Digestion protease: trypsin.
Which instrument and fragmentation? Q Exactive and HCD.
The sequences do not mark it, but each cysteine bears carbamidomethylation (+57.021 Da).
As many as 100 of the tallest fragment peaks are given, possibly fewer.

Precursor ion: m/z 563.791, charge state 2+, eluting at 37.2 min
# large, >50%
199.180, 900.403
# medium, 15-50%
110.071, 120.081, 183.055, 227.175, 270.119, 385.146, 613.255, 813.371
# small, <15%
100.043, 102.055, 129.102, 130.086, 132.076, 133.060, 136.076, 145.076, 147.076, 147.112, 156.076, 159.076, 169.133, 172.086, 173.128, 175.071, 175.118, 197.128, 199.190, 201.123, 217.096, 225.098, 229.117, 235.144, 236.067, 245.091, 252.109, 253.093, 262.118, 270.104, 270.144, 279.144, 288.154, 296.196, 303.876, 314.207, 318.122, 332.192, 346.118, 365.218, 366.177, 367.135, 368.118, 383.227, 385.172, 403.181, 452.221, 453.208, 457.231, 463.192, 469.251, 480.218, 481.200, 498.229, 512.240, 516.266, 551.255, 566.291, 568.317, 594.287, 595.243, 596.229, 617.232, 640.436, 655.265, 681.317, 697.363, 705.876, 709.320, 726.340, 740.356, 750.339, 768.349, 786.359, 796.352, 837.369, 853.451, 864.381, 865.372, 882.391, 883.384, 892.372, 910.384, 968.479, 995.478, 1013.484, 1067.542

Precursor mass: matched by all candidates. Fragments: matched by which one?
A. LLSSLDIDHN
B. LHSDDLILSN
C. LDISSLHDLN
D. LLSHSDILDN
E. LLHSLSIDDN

The answer is A.

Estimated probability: 99%
Labelled peaks: Imm-H at 110.071, y1 at 133.060, SS-CO internal at 147.076, LS-CO internal at 173.128, SS internal at 175.071, a2 at 199.180, LS internal at 201.123, b2 at 227.175, LD internal at 229.117, y2-H2O at 252.109, y2-NH3 at 253.093, y2 at 270.119, LSS-H2O internal at 270.144, LSS internal at 288.154, b3-H2O at 296.196, b3 at 314.207, IDH internal at 366.177, y3-H2O at 367.135, y3-NH3 at 368.118, b4-H2O at 383.227, y3 at 385.146, SSLD internal at 403.181, LDID internal at 457.231, y4-H2O at 480.218, y4-NH3 at 481.200, y4 at 498.229, y5-H2O at 595.243, y5-NH3 at 596.229, y5 at 613.255, y6-NH3 at 709.320, y6 at 726.340, y7-NH3 at 796.352, y7 at 813.371, y8-H2O at 882.391, y8-NH3 at 883.384, y8 at 900.403, y9-H2O at 995.478, y9 at 1013.484